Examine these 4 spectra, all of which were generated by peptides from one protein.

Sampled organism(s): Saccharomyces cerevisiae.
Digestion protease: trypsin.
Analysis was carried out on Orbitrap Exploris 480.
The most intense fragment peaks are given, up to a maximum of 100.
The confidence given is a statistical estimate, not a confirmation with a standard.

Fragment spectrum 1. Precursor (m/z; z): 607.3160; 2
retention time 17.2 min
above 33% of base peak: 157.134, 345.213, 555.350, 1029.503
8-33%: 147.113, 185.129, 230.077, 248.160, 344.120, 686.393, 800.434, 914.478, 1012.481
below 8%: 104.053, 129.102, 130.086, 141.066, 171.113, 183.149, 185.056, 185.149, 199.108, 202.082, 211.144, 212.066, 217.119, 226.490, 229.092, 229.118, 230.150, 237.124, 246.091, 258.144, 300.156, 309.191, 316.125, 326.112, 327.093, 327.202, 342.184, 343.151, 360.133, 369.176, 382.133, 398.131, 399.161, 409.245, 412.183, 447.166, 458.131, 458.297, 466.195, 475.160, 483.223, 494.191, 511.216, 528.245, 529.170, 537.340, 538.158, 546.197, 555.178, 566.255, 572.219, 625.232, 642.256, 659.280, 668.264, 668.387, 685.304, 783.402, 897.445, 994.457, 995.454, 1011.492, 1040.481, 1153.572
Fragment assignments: 147.113 is y1, 248.160 is y2, 345.213 is y3, 458.297 is y4, 555.350 is y5, 686.393 is y6, 800.434 is y7, 914.478 is y8, 1029.503 is y9, 185.129 is b2, 300.156 is b3, 528.245 is b5, 659.280 is b6, 129.102 is y1-H2O, 130.086 is y1-NH3, 230.150 is y2-H2O, 327.202 is y3-H2O, 537.340 is y5-H2O, 668.387 is y6-H2O, 783.402 is y7-NH3, 897.445 is y8-NH3, 1011.492 is y9-H2O, 1012.481 is y9-NH3, 511.216 is b5-NH3, 642.256 is b6-NH3, 157.134 is a2, 171.113 is internal-PT-CO, 183.149 is internal-PL-CO, 199.108 is internal-PT, 202.082 is internal-DN-CO, 211.144 is internal-PL, 229.092 is internal-NN, 229.118 is internal-ID, 230.077 is internal-DN, 246.091 is internal-NM, 342.184 is internal-MPL, 344.120 is internal-DNN, 360.133 is internal-NNM, 409.245 is internal-PLPT, 475.160 is internal-DNNM, 104.053 is immonium M
Ranking: {"AIDNNMPLPTK": "99%"}

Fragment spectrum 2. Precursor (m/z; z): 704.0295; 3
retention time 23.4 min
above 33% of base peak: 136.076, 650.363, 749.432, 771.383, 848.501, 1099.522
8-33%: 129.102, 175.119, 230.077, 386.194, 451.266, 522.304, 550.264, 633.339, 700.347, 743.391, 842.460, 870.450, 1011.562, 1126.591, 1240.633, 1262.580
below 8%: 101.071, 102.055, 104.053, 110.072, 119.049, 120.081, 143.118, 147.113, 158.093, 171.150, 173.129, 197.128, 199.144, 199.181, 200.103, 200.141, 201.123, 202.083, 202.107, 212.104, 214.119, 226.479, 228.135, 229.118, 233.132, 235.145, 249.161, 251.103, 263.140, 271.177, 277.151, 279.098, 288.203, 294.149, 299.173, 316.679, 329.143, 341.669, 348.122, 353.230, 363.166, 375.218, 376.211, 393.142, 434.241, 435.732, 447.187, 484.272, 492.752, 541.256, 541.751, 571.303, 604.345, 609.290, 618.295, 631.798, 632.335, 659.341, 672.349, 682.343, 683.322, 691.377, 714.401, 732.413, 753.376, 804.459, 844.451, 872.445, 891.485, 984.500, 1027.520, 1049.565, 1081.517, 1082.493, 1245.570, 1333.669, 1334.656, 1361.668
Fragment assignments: 175.119 is y1, 288.203 is y2, 451.266 is y3, 522.304 is y4, 650.363 is y5, 749.432 is y6, 375.218 is y6 2+, 848.501 is y7, 1011.562 is y8, 1126.591 is y9, 1240.633 is y10, 353.230 is b3, 484.272 is b4, 571.303 is b5, 700.347 is b6, 771.383 is b7, 386.194 is b7 2+, 870.450 is b8, 435.732 is b8 2+, 984.500 is b9, 492.752 is b9 2+, 1099.522 is b10, 550.264 is b10 2+, 1262.580 is b11, 631.798 is b11 2+, 158.093 is y1-NH3, 271.177 is y2-NH3, 434.241 is y3-NH3, 633.339 is y5-NH3, 732.413 is y6-NH3, 277.151 is b5-H2O 2+, 683.322 is b6-NH3, 341.669 is b6-H2O 2+, 753.376 is b7-H2O, 1081.517 is b10-H2O, 1082.493 is b10-NH3, 541.256 is b10-H2O 2+, 541.751 is b10-NH3 2+, 1245.570 is b11-NH3, 672.349 is a6, 743.391 is a7, 842.460 is a8, 171.150 is internal-VV-CO, 197.128 is internal-PV, 199.144 is internal-VV, 200.103 is internal-QA, 200.141 is internal-VQ-CO, 202.083 is internal-ND-CO, 214.119 is internal-VN, 228.135 is internal-VQ, 230.077 is internal-ND, 235.145 is internal-YV-CO, 251.103 is internal-DY-CO, 263.140 is internal-YV, 279.098 is internal-DY, 299.173 is internal-VQA, 348.122 is internal-MSE, 363.166 is internal-QAY, 393.142 is internal-NDY, 101.071 is immonium Q, 102.055 is immonium E, 104.053 is immonium M, 136.076 is immonium Y
Ranking: {"RPVMSEAVNDYVVQAYIR": "99%"}

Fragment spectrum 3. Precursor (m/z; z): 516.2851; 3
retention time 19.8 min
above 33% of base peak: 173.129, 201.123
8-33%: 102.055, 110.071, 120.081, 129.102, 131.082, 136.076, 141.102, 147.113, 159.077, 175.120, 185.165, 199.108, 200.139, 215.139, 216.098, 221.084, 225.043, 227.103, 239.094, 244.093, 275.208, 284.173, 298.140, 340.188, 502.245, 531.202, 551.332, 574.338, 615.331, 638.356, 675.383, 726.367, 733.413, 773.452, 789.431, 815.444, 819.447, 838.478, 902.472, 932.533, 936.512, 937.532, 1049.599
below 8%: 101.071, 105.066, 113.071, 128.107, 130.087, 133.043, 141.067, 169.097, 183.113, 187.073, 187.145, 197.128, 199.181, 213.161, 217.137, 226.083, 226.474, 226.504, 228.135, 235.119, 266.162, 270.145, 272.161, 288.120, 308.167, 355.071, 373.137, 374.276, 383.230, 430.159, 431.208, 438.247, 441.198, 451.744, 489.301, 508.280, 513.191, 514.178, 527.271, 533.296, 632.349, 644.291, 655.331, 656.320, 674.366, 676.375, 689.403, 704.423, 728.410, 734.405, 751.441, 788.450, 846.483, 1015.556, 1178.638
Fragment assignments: 147.113 is y1, 275.208 is y2, 374.276 is y3, 489.301 is y4, 773.452 is y7, 936.512 is y8, 1049.599 is y9, 1178.638 is y10, 638.356 is y11 2+, 201.123 is b2, 272.161 is b3, 129.102 is y1-H2O, 130.087 is y1-NH3, 183.113 is b2-H2O, 173.129 is a2, 298.140 is internal-APE, 340.188 is internal-PEI, 102.055 is immonium E, 136.076 is immonium Y
Ranking: {"SIAPEIYGNLDVKK": "99%"}
Probably mixed in: TGENEISSLLAM[Oxidation]HK (3+, m/z 515.92): 159.077 is b2, 284.173 is y2, 288.120 is b3, 431.208 is y3, 502.245 is y4, 531.202 is b5, 615.331 is y5, 644.291 is b6, 728.410 is y6, 815.444 is y7, 902.472 is y8, 1015.556 is y9

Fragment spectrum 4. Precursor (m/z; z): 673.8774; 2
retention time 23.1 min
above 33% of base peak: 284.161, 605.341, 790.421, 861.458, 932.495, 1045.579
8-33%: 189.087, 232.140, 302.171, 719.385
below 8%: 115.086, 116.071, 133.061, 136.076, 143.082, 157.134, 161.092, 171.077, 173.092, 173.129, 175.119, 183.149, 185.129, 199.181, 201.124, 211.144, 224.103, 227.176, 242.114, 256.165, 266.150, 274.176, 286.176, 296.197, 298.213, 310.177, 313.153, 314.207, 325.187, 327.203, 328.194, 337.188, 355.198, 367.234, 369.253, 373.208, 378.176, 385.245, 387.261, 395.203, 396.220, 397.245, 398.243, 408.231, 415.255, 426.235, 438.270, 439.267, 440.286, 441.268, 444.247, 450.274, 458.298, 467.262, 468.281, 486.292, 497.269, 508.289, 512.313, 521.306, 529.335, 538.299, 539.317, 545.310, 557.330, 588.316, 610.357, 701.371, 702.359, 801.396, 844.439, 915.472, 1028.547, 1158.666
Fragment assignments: 175.119 is y1, 232.140 is y2, 395.203 is y3, 508.289 is y4, 605.341 is y5, 719.385 is y6, 790.421 is y7, 861.458 is y8, 932.495 is y9, 1045.579 is y10, 1158.666 is y11, 189.087 is b2, 302.171 is b3, 415.255 is b4, 486.292 is b5, 557.330 is b6, 378.176 is y3-NH3, 588.316 is y5-NH3, 702.359 is y6-NH3, 844.439 is y8-NH3, 915.472 is y9-NH3, 1028.547 is y10-NH3, 171.077 is b2-H2O, 284.161 is b3-H2O, 397.245 is b4-H2O, 468.281 is b5-H2O, 539.317 is b6-H2O, 610.357 is b7-H2O, 161.092 is a2, 274.176 is a3, 387.261 is a4, 458.298 is a5, 529.335 is a6, 115.086 is internal-AA-CO, 143.082 is internal-AA, 157.134 is internal-LA-CO, 173.129 is internal-SI-CO, 183.149 is internal-PL-CO, 185.129 is internal-LA, 199.181 is internal-IL-CO, 201.124 is internal-SI, 211.144 is internal-PL, 227.176 is internal-IL, 256.165 is internal-LAA, 296.197 is internal-SIL-H2O, 298.213 is internal-ILA, 314.207 is internal-SIL, 325.187 is internal-NPL, 327.203 is internal-LAAA, 369.253 is internal-ILAA, 385.245 is internal-SILA, 136.076 is immonium Y
Ranking: {"TSILAAANPLYGR": "99%"}

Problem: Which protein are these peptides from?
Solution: DNA replication licensing factor MCM7 (MCM7, P38132).

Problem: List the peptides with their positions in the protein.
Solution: AIDNNMPLPTK (120-130), SIAPEIYGNLDVKK (417-430), TSILAAANPLYGR (561-573), RPVMSEAVNDYVVQAYIR (649-666).

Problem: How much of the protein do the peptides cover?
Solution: 56 of 845 residues (7%).